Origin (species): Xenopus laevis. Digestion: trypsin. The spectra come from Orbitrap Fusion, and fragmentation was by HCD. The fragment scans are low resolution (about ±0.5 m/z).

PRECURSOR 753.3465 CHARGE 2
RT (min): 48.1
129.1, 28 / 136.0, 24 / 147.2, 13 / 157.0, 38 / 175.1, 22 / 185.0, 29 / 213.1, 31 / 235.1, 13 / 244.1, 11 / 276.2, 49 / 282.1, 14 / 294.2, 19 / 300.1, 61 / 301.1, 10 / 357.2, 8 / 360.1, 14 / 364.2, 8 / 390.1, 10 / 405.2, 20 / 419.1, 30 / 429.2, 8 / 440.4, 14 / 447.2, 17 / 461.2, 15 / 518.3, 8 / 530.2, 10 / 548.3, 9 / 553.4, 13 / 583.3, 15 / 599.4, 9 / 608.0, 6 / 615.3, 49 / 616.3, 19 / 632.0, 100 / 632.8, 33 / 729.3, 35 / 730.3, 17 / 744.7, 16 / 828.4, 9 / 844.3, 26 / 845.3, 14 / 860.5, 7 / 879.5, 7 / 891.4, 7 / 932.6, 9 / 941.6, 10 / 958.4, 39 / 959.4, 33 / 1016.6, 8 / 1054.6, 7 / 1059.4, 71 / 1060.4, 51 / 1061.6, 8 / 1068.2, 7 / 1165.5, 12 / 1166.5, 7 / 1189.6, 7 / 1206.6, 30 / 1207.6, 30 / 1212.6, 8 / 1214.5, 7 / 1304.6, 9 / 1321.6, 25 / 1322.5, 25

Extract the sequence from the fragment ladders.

A precursor at m/z 753.3465 with charge 2+ means a neutral mass of 1504.678 Da.

The y series is read from the C-terminus and starts from water plus a proton (19.018):
y1 175.1: +156.1 = R
y2 276.2: +101.1 = T
y3 405.2: +129.0 = E
y4 518.3: +113.1 = L/I
y5 615.3: +97.0 = P
y6 729.3: +114.0 = N
y7 844.3: +115.0 = D
y8 958.4: +114.1 = N
y9 1059.4: +101.0 = T
y10 1206.6: +147.2 = F
y11 1321.6: +115.0 = D
Whole peptide (MH+) minus the last y ion: 184.1 = maybe A + L/I, or P + S; order not shown

b ladder as read from the N-terminus, with a proton (1.007) as the base:
b2 185.0: +184.0 = maybe A + L/I, or P + S; order not shown
b3 300.1: +115.1 = D
b4 447.2: +147.1 = F
b5 548.3: +101.1 = T
b(n) 891.4: +343.1 = a gap (residues unknown)

Putting the steps together: <gap 184.0>DFTNDNPLETR. This is not a full sequence. L is written for L/I.

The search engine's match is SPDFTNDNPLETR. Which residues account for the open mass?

Gap 184.0 -> SP (184.085)
Total: 1504.679 Da calculated, 1504.678 Da from the precursor.

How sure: secure, 99%
Identified fragments:
ion	m/z
a2	157.0
y1	175.1
b2	185.0
y2	276.2
b3-H2O	282.1
b3	300.1
y3	405.2
a4	419.1
b4-H2O	429.2
b4	447.2
y4	518.3
b5-H2O	530.2
b5	548.3
y5	615.3
y5 isotope	616.3
y6	729.3
y6 isotope	730.3
y7	844.3
y7 isotope	845.3
b8	891.4
y8	958.4
y9	1059.4
y9 isotope	1060.4
y10-NH3	1189.6
y10	1206.6
b11-H2O	1212.6
y11	1321.6
y11 isotope	1322.5